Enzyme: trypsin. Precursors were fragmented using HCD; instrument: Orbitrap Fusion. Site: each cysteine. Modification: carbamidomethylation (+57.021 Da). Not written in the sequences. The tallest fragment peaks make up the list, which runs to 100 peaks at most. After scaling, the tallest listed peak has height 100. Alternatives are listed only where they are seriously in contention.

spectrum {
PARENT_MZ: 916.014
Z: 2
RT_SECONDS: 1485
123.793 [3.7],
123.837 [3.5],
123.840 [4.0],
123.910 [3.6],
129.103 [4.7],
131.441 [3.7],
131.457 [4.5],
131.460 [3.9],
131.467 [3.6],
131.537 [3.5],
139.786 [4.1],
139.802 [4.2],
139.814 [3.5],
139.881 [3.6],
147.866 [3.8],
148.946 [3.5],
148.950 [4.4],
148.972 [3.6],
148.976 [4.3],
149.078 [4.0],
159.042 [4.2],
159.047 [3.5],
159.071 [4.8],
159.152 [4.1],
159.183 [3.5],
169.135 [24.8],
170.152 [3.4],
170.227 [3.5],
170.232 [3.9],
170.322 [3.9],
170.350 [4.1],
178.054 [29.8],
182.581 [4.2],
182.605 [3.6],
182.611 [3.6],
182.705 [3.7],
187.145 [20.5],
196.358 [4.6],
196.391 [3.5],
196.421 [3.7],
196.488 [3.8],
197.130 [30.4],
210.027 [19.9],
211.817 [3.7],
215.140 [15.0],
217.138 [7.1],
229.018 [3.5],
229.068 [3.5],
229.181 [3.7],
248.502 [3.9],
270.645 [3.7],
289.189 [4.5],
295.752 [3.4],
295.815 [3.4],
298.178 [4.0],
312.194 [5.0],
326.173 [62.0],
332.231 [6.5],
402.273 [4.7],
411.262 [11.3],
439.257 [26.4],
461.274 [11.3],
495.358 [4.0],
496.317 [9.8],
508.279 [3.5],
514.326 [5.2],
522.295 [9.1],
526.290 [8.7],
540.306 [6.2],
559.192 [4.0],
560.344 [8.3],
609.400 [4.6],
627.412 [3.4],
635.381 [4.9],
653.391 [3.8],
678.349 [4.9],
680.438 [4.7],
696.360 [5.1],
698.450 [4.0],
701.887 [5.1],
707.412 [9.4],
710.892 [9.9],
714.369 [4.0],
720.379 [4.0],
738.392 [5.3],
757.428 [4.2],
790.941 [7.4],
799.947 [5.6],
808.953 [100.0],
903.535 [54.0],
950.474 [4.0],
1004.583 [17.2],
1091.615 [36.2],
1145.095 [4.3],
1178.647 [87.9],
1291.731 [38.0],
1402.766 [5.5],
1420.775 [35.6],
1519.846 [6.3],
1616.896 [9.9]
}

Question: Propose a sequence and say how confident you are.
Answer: {"TLPVEISSTPVFVEGKK": "99%"}

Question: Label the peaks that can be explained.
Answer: 808.95 y15++, 1178.65 y11, 326.17 int(PVE), 903.54 y8, 1291.73 y12, 1091.62 y10, 1420.78 y13, 197.13 b2-H2O, 439.26 int(LPVE), 187.15 a2, 1004.58 y9, 215.14 b2, 411.26 b4, 461.27 y4, 1616.90 y15, 710.89 y13++, 707.41 y6, 522.30 b5-H2O, 526.29 int(PVEIS), 560.34 y5, 332.23 y3, 1519.85 y14, 540.31 b5, 799.95 y15-H2O++, 1402.77 y13-H2O, 701.89 y13-H2O++, 312.19 b3, 635.38 b6-H2O, 129.10 y1-H2O, 298.18 int(TPV), 653.39 b6

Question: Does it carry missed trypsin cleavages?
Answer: Missed cleavages: 1; C-terminal to K16.

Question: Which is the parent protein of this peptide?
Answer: Asl1-like glycosyl hydrolase catalytic domain-containing protein (KsCSTR_38890, Q1PUP1, Kuenenia stuttgartiensis), residues 527 to 543 (other genes whose proteins hold it: 1).

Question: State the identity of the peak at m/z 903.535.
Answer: The ion at m/z 903.535 is y8, corresponding to the last 8 residues (PVFVEGKK), charge 1+.